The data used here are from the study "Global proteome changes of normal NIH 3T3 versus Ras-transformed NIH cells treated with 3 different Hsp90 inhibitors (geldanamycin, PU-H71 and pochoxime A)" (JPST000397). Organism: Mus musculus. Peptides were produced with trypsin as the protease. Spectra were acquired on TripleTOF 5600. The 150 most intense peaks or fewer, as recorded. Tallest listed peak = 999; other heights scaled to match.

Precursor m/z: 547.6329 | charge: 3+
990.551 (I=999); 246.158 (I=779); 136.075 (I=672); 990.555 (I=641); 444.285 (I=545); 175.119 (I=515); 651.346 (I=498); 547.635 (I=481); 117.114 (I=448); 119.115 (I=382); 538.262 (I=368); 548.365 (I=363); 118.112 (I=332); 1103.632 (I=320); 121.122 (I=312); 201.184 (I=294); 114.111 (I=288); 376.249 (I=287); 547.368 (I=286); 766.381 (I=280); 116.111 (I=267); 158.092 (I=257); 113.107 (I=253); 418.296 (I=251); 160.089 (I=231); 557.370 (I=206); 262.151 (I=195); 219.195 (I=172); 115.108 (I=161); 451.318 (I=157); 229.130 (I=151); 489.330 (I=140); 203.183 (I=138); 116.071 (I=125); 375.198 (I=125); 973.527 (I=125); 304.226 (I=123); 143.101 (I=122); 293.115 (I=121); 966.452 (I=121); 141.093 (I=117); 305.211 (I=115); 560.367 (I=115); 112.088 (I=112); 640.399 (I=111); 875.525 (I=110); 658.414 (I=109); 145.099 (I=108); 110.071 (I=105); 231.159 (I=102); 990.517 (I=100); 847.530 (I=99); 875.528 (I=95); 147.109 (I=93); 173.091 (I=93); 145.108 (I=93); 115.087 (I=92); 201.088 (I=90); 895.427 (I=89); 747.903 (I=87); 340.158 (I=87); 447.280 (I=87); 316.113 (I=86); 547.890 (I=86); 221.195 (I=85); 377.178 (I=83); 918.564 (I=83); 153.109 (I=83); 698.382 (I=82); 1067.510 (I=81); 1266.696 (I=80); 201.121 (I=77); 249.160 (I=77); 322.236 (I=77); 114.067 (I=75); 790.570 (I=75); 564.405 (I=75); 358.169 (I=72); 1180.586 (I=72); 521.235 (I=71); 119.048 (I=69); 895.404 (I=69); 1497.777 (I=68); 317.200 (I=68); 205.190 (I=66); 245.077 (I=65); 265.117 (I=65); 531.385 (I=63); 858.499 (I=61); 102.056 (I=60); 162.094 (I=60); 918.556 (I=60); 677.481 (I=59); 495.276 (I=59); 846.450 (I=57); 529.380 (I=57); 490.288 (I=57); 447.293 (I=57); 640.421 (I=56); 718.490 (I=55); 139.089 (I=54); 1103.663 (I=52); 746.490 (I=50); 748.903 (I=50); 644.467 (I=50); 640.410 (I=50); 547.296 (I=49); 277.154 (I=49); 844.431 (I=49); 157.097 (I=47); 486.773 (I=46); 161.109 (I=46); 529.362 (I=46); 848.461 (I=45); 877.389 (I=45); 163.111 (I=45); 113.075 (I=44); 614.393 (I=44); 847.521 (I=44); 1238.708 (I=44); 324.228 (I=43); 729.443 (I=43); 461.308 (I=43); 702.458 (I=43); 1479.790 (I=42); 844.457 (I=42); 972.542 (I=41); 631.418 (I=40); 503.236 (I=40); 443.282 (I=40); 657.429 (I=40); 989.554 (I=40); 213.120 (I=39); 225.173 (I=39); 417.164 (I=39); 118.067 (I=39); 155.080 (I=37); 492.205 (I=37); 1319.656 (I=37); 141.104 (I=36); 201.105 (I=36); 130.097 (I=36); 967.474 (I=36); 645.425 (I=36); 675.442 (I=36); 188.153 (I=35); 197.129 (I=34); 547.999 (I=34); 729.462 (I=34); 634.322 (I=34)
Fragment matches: 175.119 y1, 246.158 y2, 375.198 y3, 538.262 y4, 651.346 y5, 766.381 y6, 895.404 y7, 966.452 y8, 1067.510 y9, 1180.586 y10, 461.308 b1, 231.159 b1 2+, 675.442 b3, 746.490 b4, 875.525 b5, 990.551 b6, 1103.632 b7, 1266.696 b8, 698.382 b9 2+, 158.092 y1-NH3, 229.130 y2-NH3, 358.169 y3-NH3, 521.235 y4-NH3, 634.322 y5-NH3, 557.370 b2-NH3, 657.429 b3-H2O, 658.414 b3-NH3, 729.462 b4-NH3, 858.499 b5-NH3, 972.542 b6-H2O, 973.527 b6-NH3, 486.773 b6-H2O 2+, 718.490 a4, 847.530 a5, 1238.708 a8, 547.635 precursor 3+, 145.099 int TA-CO, 155.080 int TA-H2O, 173.091 int TA, 201.088 int AE, 245.077 int ED, 249.160 int LY-CO, 265.117 int YE-CO, 277.154 int LY, 293.115 int YE, 316.113 int AED, 417.164 int TAED, 102.056 immonium E, 112.088 immonium R-NH3, 136.075 immonium Y, 305.211 cleaved tag, 113.107 reporter, 114.111 reporter, 115.108 reporter, 116.111 reporter, 117.114 reporter, 118.112 reporter, 119.115 reporter, 121.122 reporter
Match: (+304.21)-RLTAEDLYEAR (secure, 99%)
Modifications: an iTRAQ 8-plex tag on the N-terminus; Precursor error: -4.1 ppm; Cleavages seen: 10 of 10; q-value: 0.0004; Protein match: Plectin (Plec, Q9QXS1); Taxon: Mus musculus; Observed mass: 1639.877 Da; Residues the ladder does not order: none